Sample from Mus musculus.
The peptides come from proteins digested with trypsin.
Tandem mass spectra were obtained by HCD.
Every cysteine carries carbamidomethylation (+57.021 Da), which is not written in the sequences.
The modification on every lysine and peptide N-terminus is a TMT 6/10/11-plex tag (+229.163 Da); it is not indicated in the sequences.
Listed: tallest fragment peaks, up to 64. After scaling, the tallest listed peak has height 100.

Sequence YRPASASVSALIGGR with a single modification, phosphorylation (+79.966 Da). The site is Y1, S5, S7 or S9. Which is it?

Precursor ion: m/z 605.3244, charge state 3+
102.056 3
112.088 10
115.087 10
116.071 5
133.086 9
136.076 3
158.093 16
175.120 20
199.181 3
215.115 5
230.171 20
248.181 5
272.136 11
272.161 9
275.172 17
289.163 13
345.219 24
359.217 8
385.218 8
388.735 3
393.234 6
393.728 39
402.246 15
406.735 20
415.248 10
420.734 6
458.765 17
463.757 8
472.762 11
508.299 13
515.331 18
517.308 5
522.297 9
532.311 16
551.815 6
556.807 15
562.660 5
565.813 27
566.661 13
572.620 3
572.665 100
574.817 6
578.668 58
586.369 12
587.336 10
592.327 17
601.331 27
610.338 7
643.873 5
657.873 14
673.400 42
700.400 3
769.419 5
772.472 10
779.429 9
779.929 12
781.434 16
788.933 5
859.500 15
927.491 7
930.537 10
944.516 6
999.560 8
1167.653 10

Ion(s) y_9 at 859.500 and y_10 at 930.537: match for S5, no match for S7. Judged by b_2^2+ at 275.172, b_4^2+ at 359.217 and b_1 at 393.234, the fit is to S5 and not to Y1. The assignment to S5 agrees with y_7 at 673.400, y_9 at 859.500 and y_10 at 930.537, while the assignment to S9 does not. The location is S5: YRPAS(+79.97)ASVSALIGGR.

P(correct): 99%
Ion assignments: {"p-H3PO4^3+": 572.665, "y_7": 673.400, "b_5-H3PO4^2+": 393.728, "b_10-H3PO4^2+": 601.331, "b_9-H3PO4^2+": 565.813, "whole tag": 230.171, "y_1": 175.120, "y_5": 515.331, "b_2^2+": 275.172, "y_1-NH3": 158.093, "b_2-NH3": 532.311, "y_4": 402.246, "y_9": 859.500, "b_11-H3PO4^2+": 657.873, "y_3": 289.163, "y_6": 586.369, "b_7-H3PO4^2+": 472.762, "y_3-NH3": 272.136, "imm(R-NH3)": 112.088, "y_13-H3PO4": 1167.653, "y_10": 930.537, "y_8": 772.472, "b_8-H3PO4^2+": 522.297, "internal SAL": 272.161, "b_4^2+": 359.217, "y_4-NH3": 385.218, "y_11-H3PO4": 999.560, "b_1": 393.234, "b_7-H3PO4": 944.516, "y_2-NH3": 215.115, "b_4-NH3": 700.400, "imm(Y)": 136.076}